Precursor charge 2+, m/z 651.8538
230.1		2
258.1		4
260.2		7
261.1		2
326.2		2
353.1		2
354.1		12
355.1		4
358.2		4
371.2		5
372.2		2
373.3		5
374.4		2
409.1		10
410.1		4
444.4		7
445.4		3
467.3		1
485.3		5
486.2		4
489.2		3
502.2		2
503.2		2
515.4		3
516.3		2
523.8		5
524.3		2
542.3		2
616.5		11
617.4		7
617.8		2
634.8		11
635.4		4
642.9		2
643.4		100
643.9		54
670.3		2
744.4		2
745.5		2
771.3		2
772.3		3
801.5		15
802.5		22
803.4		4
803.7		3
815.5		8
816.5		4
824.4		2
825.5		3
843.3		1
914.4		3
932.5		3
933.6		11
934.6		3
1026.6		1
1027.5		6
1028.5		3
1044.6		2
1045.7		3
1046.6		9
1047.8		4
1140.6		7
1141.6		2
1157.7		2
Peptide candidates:
  QELMGQTAALLK (high)
Precursor mass error: -6.3 ppm
Share of listed intensity explained: 48%
Bond coverage: 9 of 11
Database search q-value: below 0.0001
Source protein: 50S ribosomal protein L10 (AB1Y20_014309, A0AB34IFW6)
Assignments: 230.1 -> a2, 258.1 -> b2, 260.2 -> y2, 354.1 -> b3-NH3, 355.1 -> b3-NH3 iso1, 371.2 -> b3, 372.2 -> b3 iso1, 373.3 -> y3, 374.4 -> y3 iso1, 444.4 -> y4, 485.3 -> b4-NH3, 515.4 -> y5, 616.5 -> y6, 643.4 -> parent-H2O++, 670.3 -> b6-NH3, 744.4 -> y7, 771.3 -> b7-NH3, 801.5 -> y8, 932.5 -> y9, 1027.5 -> y10-H2O, 1045.7 -> y10, 1157.7 -> y11-NH3

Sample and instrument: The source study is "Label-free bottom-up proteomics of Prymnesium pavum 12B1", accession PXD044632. The sample originates from Prymnesium parvum. Proteins were digested with trypsin. Fragmentation was carried out by CID, with Orbitrap Fusion as the instrument. Fragments were measured at unit resolution, so match them within 0.5 m/z.